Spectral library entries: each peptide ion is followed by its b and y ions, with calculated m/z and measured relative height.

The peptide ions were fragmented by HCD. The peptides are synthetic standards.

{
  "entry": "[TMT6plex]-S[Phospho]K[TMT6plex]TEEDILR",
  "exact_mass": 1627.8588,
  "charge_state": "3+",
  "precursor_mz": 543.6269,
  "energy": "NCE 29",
  "ms2": [[175.119,0.63,"y1"],[288.203,0.05,"y2"],[377.717,0.10,"b2(2+)"],[397.169,0.13,"b1"],[401.287,0.77,"y3"],[428.241,0.04,"b3(2+)"],[492.762,0.17,"b4(2+)"],[516.314,0.15,"y4"],[557.283,0.12,"b5(2+)"],[614.797,1.00,"b6(2+)"],[616.856,0.23,"y8(2+)"],[645.357,0.11,"y5"],[671.339,0.30,"b7(2+)"],[727.881,0.17,"b8(2+)"],[774.399,0.03,"y6"],[875.447,0.06,"y7"]]
}

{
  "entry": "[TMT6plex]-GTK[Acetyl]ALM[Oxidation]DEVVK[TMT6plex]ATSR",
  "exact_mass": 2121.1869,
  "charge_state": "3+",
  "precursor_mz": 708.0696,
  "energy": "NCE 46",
  "ms2": [[175.119,0.50,"y1"],[262.151,0.12,"y2"],[279.676,0.13,"b3(2+)"],[287.192,0.19,"b1"],[315.195,0.06,"b4(2+)"],[363.199,0.11,"y3"],[388.239,0.24,"b2"],[396.250,0.04,"y5(2+)"],[434.236,0.15,"y4"],[445.785,0.06,"y6(2+)"],[495.319,0.14,"y7(2+)"],[558.345,0.84,"b3"],[559.840,0.18,"y8(2+)"],[617.354,0.07,"y9(2+)"],[629.382,1.00,"b4"],[742.466,0.30,"b5"],[791.494,0.08,"y5"],[889.501,0.04,"b6"],[890.562,0.12,"y6"],[989.630,0.07,"y7"],[1118.673,0.08,"y8"],[1233.700,0.07,"y9"]]
}

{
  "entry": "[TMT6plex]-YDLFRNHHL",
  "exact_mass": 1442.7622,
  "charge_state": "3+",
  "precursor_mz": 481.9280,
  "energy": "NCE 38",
  "ms2": [[132.102,0.10,"y1"],[136.078,0.05,"immonium Y"],[269.161,0.50,"y2"],[393.234,0.12,"b1"],[406.220,0.02,"y3"],[412.220,0.07,"y6(2+)"],[462.761,0.44,"b5(2+)"],[468.762,0.04,"y7(2+)"],[508.260,0.94,"b2"],[519.782,0.59,"b6(2+)"],[588.312,1.00,"b7(2+)"],[621.345,0.22,"b3"],[656.841,0.06,"b8(2+)"],[676.364,0.02,"y5"],[768.413,0.08,"b4"],[823.432,0.02,"y6"],[924.514,0.02,"b5"],[1038.557,0.08,"b6"],[1051.543,0.01,"y8"],[1175.616,0.02,"b7"]]
}

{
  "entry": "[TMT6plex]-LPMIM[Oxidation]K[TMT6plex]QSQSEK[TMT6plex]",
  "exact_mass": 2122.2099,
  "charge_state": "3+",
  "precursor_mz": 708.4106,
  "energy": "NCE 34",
  "ms2": [[343.254,1.00,"b1"],[376.276,0.43,"y1"],[440.307,0.06,"b2"],[505.318,0.09,"y2"],[571.348,0.18,"b3"],[592.350,0.22,"y3"],[646.882,0.11,"y7(2+)"],[684.432,0.09,"b4"],[720.409,0.13,"y4"],[807.441,0.24,"y5"],[842.462,0.05,"y10(2+)"],[890.989,0.08,"y11(2+)"],[935.500,0.17,"y6"],[1292.757,0.03,"y7"],[1747.949,0.03,"b11"]]
}

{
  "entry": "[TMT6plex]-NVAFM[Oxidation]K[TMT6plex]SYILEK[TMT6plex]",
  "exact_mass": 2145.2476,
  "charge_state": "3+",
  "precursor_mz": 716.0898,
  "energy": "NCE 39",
  "ms2": [[344.213,1.00,"b1"],[376.276,1.00,"y1"],[443.282,0.73,"b2"],[505.318,0.47,"y2"],[514.319,0.80,"b3"],[583.344,0.07,"b6(2+)"],[618.402,0.64,"y3"],[626.860,0.07,"b7(2+)"],[661.387,0.36,"b4"],[669.924,0.24,"y7(2+)"],[708.391,0.11,"b8(2+)"],[731.486,0.36,"y4"],[743.441,0.04,"y8(2+)"],[764.934,0.09,"b9(2+)"],[808.422,0.04,"b5"],[816.975,0.02,"y9(2+)"],[852.494,0.02,"y10(2+)"],[885.997,0.04,"b11(2+)"],[894.550,0.24,"y5"],[902.028,0.02,"y11(2+)"],[981.582,0.22,"y6"]]
}

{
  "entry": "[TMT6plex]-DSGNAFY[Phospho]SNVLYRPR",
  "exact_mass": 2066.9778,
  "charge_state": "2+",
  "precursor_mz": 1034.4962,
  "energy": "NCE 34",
  "ms2": [[175.119,0.08,"y1"],[272.172,0.58,"y2"],[345.197,1.00,"b1"],[428.273,0.16,"y3"],[432.229,0.21,"b2"],[489.251,0.12,"b3"],[502.785,0.02,"y8(2+)"],[591.336,0.14,"y4"],[603.294,0.33,"b4"],[674.331,0.30,"b5"],[704.420,0.24,"y5"],[733.353,0.03,"y11(2+)"],[790.375,0.02,"y12(2+)"],[818.885,0.04,"y13(2+)"],[821.399,0.22,"b6"],[862.401,0.64,"y14(2+)"],[898.914,0.16,"b13(2+)"],[917.532,0.06,"y7"],[947.440,0.12,"b14(2+)"],[1064.429,0.08,"b7"],[1151.461,0.02,"b8"],[1247.593,0.05,"y9"],[1265.504,0.06,"b9"],[1364.572,0.06,"b10"],[1394.662,0.05,"y10"],[1465.699,0.05,"y11"],[1477.656,0.03,"b11"],[1636.763,0.02,"y13"],[1640.719,0.02,"b12"],[1723.795,0.03,"y14"]]
}

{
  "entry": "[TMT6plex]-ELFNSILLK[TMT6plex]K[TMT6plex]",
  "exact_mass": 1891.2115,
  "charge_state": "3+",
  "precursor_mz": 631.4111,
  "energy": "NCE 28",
  "ms2": [[359.213,0.73,"b1"],[367.270,0.23,"y2(2+)"],[376.276,0.85,"y1"],[423.812,0.44,"y3(2+)"],[472.297,0.48,"b2"],[480.355,0.79,"y4(2+)"],[536.897,0.29,"y5(2+)"],[580.413,0.25,"y6(2+)"],[619.365,0.41,"b3"],[637.434,0.46,"y7(2+)"],[710.968,0.81,"y8(2+)"],[733.408,0.35,"b4"],[733.534,0.46,"y2"],[758.979,0.83,"b9(2+)"],[767.510,1.00,"y9(2+)"],[820.440,0.65,"b5"],[846.618,0.51,"y3"],[933.524,0.57,"b6"],[959.702,0.55,"y4"],[1046.608,0.35,"b7"],[1072.786,0.05,"y5"],[1159.692,0.13,"b8"]]
}

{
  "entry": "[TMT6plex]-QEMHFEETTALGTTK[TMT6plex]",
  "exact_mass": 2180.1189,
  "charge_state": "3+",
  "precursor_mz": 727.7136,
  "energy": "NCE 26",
  "ms2": [[120.081,0.01,"immonium F"],[376.276,0.14,"y1"],[378.189,0.10,"b4(2+)"],[451.723,0.06,"b5(2+)"],[477.323,0.16,"y2"],[487.271,0.03,"b2"],[516.245,0.21,"b6(2+)"],[578.371,0.23,"y3"],[580.766,0.34,"b7(2+)"],[631.290,0.25,"b8(2+)"],[635.393,1.00,"y4"],[681.813,0.21,"b9(2+)"],[717.332,0.36,"b10(2+)"],[748.477,0.44,"y5"],[755.371,0.09,"b4"],[773.874,0.18,"b11(2+)"],[802.385,0.11,"b12(2+)"],[819.514,0.21,"y6"],[852.909,0.03,"b13(2+)"],[920.561,0.10,"y7"],[1021.609,0.06,"y8"],[1031.482,0.02,"b6"],[1150.652,0.03,"y9"],[1160.524,0.02,"b7"],[1279.694,0.03,"y10"]]
}

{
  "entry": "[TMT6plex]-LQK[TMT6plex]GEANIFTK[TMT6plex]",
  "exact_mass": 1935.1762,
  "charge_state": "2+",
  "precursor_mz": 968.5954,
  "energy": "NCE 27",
  "ms2": [[343.254,0.36,"b1"],[376.276,1.00,"y1"],[471.313,0.22,"b2"],[477.323,0.58,"y2"],[624.392,0.62,"y3"],[656.903,0.20,"b8(2+)"],[730.437,0.20,"b9(2+)"],[733.443,0.19,"y9(2+)"],[737.476,0.18,"y4"],[780.961,0.39,"b10(2+)"],[797.472,0.84,"y10(2+)"],[828.571,0.55,"b3"],[851.519,0.27,"y5"],[885.592,0.17,"b4"],[922.556,0.44,"y6"],[1014.635,0.35,"b5"],[1085.672,0.20,"b6"],[1108.620,0.48,"y8"],[1199.715,0.22,"b7"],[1312.799,0.36,"b8"],[1459.867,0.29,"b9"]]
}